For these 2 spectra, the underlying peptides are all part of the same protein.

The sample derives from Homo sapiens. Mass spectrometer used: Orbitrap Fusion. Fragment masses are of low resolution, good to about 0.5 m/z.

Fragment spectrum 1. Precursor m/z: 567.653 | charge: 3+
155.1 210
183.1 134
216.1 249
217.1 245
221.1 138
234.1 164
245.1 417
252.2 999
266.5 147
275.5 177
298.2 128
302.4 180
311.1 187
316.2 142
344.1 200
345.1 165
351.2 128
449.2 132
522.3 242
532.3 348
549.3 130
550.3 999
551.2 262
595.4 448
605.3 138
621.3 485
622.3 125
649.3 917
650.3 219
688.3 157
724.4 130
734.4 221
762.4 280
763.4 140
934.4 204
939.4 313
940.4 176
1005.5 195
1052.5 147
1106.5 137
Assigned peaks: 155.1 [y(1)] | 252.2 [y(2)] | 351.2 [y(3)] | 595.4 [y(5)] | 298.2 [y(5)^2] | 724.4 [y(6)] | 939.4 [y(8)] | 1052.5 [y(9)] | 449.2 [b(4)] | 550.3 [b(5)] | 649.3 [b(6)] | 762.4 [b(7)] | 1106.5 [b(10)] | 234.1 [y(2)-H2O] | 221.1 [b(2)-NH3] | 532.3 [b(5)-H2O] | 522.3 [a(5)] | 621.3 [a(6)] | 551.2 [b(5) 13C] | 650.3 [b(6) 13C] | 763.4 [b(7) 13C] | 940.4 [y(8) 13C]
Candidate sequences:
1. AR[Label:13C(6)15N(4)]PNTVISQEPFVPK[Label:13C(6)15N(2)] (prob. 99%)

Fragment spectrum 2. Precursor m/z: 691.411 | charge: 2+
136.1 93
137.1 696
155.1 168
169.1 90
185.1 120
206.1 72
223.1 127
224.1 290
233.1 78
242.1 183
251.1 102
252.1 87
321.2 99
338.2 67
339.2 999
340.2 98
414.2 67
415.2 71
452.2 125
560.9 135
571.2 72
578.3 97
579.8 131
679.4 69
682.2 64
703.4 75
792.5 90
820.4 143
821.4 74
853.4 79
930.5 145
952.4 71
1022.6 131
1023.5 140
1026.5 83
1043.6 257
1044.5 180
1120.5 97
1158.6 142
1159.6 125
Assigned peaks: 155.1 [y(1)] | 242.1 [y(2)] | 339.2 [y(3)] | 452.2 [y(4)] | 679.4 [y(6)] | 792.5 [y(7)] | 1022.6 [y(9)] | 1158.6 [y(10)] | 579.8 [y(10)^2] | 224.1 [b(2)] | 703.4 [b(6)] | 930.5 [b(8)] | 1043.6 [b(9)] | 137.1 [y(1)-H2O] | 321.2 [y(3)-H2O] | 206.1 [b(2)-H2O] | 1026.5 [b(9)-NH3] | 682.2 [prec-H2O^2] | 1044.5 [b(9) 13C] | 1159.6 [y(10) 13C]
Candidate sequences:
1. SK[Label:13C(6)15N(2)]K[Label:13C(6)15N(2)]DDINLLPSK[Label:13C(6)15N(2)] (prob. 99%)

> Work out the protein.
Targeting protein for Xklp2 (TPX2, Q9ULW0).

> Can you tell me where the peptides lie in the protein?
SKKDDINLLPSK (346-357), ARPNTVISQEPFVPK (627-641).

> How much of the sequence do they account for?
27/747 residues (4%).